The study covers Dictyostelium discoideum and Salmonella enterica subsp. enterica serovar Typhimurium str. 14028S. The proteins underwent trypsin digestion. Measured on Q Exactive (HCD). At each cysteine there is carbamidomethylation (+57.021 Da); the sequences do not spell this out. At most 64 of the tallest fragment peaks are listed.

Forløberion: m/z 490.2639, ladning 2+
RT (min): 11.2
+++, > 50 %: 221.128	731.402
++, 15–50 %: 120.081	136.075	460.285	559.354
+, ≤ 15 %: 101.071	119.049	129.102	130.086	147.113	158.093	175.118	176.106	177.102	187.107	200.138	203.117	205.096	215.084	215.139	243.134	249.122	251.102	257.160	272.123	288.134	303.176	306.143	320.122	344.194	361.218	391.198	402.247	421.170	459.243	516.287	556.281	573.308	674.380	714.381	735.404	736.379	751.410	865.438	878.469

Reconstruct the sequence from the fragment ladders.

The precursor at m/z 490.2639, charge 2+, has a neutral mass of 978.513 Da.

Start at 19.018 (water plus a proton) and follow the y series from the C-terminus:
y1 175.118: +156.100 = R
y3 361.218: +186.100 = a mass that would fit S + V
y4 460.285: +99.067 = V
y5 559.354: +99.069 = V
y6 674.380: +115.026 = D
y7 731.402: +57.022 = G
y8 878.469: +147.067 = F
The last y ion falls 101.05 short of MH+, which corresponds to T

b ladder as read from the N-terminus, with a proton (1.007) as the base:
b2 249.122: +248.115 = a mass that would fit F + T
b3 306.143: +57.021 = G
b4 421.170: +115.027 = D

Sequence with mass gaps: TFGDVV<186.100>R.

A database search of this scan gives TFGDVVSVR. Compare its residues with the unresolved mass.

- SV: calculated 186.100, observed 186.100
Whole peptide: calculated 978.513 Da, measured 978.513.

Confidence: 99%
Assigned peaks: 221.128 [a2] | 731.402 [y7] | 559.354 [y5] | 120.081 [imm F] | 460.285 [y4] | 249.122 [b2] | 175.118 [y1] | 674.380 [y6] | 361.218 [y3] | 177.102 [internal-FG-28] | 878.469 [y8] | 320.122 [internal-FGD] | 205.096 [internal-FG] | 421.170 [b4] | 344.194 [y3-17] | 158.093 [y1-17] | 272.123 [internal-GDV] | 306.143 [b3] | 187.107 [internal-VS] | 257.160 [y2-17] | 714.381 [y7-17] | 288.134 [b3-18]